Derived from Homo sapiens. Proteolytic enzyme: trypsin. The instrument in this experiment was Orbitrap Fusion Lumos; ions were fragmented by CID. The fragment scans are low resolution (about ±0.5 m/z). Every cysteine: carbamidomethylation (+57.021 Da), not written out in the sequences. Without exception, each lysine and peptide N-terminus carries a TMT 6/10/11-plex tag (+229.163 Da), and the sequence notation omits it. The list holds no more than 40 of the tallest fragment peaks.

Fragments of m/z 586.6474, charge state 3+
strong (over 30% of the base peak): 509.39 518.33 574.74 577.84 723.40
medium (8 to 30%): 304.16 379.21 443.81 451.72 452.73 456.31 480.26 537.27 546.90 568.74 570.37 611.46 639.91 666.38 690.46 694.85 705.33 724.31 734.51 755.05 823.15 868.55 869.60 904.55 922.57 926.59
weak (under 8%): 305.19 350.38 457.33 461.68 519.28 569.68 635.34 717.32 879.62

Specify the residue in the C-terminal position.
It is arginine (R).

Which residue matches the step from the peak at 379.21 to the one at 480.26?
A gap of 101.05 fits threonine (T), residue mass 101.05.

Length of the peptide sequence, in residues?
Residue count: 14.

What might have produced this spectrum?
YEIVSTLGEGTFGR
Estimated probability: 99%

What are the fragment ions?
509.39 -> b7-H2O 2+, 723.40 -> y7, 518.33 -> b7 2+, 546.90 -> b8 2+, 537.27 -> y5, 705.33 -> y7-H2O, 690.46 -> b11 2+, 755.05 -> b12-H2O 2+, 666.38 -> y6, 379.21 -> y3, 922.57 -> b6, 480.26 -> y4, 611.46 -> b9 2+, 734.51 -> b4, 724.31 -> y7 13C, 639.91 -> b10 2+, 904.55 -> b6-H2O, 635.34 -> b3